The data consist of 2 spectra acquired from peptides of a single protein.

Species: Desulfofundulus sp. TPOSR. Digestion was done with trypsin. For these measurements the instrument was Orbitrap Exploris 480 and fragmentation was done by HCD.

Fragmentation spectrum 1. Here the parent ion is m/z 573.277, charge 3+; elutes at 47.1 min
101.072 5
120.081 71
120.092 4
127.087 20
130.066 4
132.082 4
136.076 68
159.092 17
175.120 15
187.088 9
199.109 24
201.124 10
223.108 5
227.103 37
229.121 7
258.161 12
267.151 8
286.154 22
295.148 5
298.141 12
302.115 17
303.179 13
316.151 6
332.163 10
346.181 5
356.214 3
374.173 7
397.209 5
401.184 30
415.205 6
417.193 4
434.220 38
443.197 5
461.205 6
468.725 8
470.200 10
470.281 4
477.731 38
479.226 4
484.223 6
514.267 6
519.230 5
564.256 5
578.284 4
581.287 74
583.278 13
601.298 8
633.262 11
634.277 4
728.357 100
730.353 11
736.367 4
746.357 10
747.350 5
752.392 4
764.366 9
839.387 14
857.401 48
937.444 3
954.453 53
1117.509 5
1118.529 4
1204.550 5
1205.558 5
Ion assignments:
  101.072 imm. Q
  120.081 imm. F
  136.076 imm. Y
  159.092 imm. W
  175.120 y1
  199.109 int(PE-CO)
  201.124 int(LS)
  227.103 int(PE)
  229.121 int(DL)
  258.161 a2
  267.151 int(FF-CO)
  286.154 b2
  295.148 int(FF)
  298.141 int(DLS-H2O)
  302.115 int(WD)
  303.179 y2
  316.151 int(DLS)
  374.173 int(PEF)
  401.184 b3
  417.193 y3-NH3
  434.220 y3
  468.725 y7-H2O^2
  477.731 y7^2
  514.267 b4
  564.256 y4-NH3
  581.287 y4
  601.298 b5
  728.357 y5
  736.367 a6
  746.357 b6-H2O
  764.366 b6
  839.387 y6-H2O
  857.401 y6
  954.453 y7
  1117.509 y8
  1204.550 y9
  1205.558 y9 13C
Top candidate: VWDLSYPEFFMQR
How sure: 99%

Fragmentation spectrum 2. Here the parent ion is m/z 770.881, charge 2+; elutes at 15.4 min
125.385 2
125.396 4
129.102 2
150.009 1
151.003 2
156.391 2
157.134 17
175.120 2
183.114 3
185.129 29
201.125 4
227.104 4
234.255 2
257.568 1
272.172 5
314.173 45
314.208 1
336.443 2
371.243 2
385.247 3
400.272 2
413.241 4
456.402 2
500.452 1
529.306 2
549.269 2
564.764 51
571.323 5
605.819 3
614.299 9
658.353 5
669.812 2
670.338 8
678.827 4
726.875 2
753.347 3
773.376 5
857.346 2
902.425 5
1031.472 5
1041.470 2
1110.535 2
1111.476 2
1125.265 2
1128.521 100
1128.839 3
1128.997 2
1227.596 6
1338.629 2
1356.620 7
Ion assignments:
  157.134 a2
  175.120 y1
  185.129 b2
  227.104 int(PE)
  272.172 y2
  314.173 b3
  385.247 a4
  400.272 y3
  413.241 b4
  529.306 y4
  564.764 y9^2
  614.299 y10^2
  658.353 y5
  669.812 y11-H2O^2
  678.827 y11^2
  773.376 y6
  902.425 y7
  1031.472 y8
  1128.521 y9
  1227.596 y10
  1338.629 y11-H2O
  1356.620 y11
Top candidate: AIEVPEEDEEKPR
How sure: 99%

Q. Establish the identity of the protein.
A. Putative adenylylsulfate reductase-associated electron transfer protein QmoB (SAMN02745219_03060, A0A1M6L585, Desulfofundulus thermosubterraneus).

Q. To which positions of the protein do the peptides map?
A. VWDLSYPEFFMQR (517-529), AIEVPEEDEEKPR (591-603).

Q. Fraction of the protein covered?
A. 26/736 residues (4%).